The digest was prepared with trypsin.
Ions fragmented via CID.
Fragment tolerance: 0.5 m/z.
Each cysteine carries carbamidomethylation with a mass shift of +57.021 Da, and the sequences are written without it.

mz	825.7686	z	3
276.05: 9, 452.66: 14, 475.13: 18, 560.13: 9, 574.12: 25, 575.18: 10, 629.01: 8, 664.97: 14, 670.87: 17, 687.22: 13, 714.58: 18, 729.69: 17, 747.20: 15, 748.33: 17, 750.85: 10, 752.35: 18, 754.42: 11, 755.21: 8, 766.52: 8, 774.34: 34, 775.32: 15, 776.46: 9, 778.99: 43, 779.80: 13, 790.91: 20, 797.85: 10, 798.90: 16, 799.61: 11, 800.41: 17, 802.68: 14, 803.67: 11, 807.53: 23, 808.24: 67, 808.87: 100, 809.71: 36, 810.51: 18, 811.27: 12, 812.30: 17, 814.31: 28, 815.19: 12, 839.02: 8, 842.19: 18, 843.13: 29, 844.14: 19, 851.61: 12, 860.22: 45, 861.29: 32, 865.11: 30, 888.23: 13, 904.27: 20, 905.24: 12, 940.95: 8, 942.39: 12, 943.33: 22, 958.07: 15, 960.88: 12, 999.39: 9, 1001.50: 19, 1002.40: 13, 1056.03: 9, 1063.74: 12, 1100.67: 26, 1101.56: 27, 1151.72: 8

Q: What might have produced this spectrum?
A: YNSPVWISTSPIQDISLVQATR (99%)

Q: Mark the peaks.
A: 276.05: y2, 475.13: y4, 574.12: y5, 575.18: y5 isotope, 670.87: y12 2+, 687.22: y6, 714.58: y13 2+, 747.20: b6, 774.34: y7, 775.32: y7 isotope, 808.87: y15 2+, 842.19: b7-H2O or b15-H2O 2+, 851.61: b15 2+, 860.22: b7, 865.11: y16 2+, 958.07: y17 2+, 1056.03: y19 2+ or b19-H2O 2+, 1100.67: b20 2+